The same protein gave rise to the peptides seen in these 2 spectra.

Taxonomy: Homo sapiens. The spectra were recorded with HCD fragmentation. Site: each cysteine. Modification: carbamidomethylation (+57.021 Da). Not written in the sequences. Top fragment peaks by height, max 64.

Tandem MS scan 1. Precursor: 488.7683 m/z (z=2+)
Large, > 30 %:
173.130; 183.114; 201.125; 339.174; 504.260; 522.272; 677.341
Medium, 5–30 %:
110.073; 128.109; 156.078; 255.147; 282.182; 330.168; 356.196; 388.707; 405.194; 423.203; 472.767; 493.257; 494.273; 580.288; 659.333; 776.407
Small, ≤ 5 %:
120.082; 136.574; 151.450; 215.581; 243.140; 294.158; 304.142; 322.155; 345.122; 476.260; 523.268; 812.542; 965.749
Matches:
* VTVPSHTVH, very high
Ions assigned: 110.073 (imm. H), 156.078 (y1), 173.130 (a2), 183.114 (b2-H2O), 201.125 (b2), 255.147 (y2), 282.182 (b3-H2O), 304.142 (PSH-H2O internal), 322.155 (PSH internal), 330.168 (y6-H2O++), 339.174 (y6++), 356.196 (y3), 388.707 (y7++), 423.203 (PSHT internal), 493.257 (y4), 522.272 (PSHTV internal), 580.288 (y5), 659.333 (y6-H2O), 677.341 (y6), 776.407 (y7)

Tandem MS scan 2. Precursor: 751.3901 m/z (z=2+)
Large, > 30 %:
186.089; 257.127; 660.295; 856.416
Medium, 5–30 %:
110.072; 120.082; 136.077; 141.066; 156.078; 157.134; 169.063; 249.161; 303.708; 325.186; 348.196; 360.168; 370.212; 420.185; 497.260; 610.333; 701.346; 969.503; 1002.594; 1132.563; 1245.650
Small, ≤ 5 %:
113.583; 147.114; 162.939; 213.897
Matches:
* GQALYLPVHYGFH, very high
Ions assigned: 110.072 (imm. H), 120.082 (imm. F), 136.077 (imm. Y), 156.078 (y1), 169.063 (b2-NH3), 186.089 (b2), 257.127 (b3), 348.196 (ALY internal), 360.168 (y3), 370.212 (b4), 660.295 (y5), 701.346 (PVHYGF internal), 856.416 (y7), 969.503 (y8), 1132.563 (y9), 1245.650 (y10)

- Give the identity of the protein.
  HEPACAM family member 2 (HEPACAM2, A8MVW5).

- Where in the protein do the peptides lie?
  VTVPSHTVH (34-42), GQALYLPVHYGFH (46-58).

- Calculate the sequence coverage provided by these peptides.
  5% coverage, from 22 of 462 residues.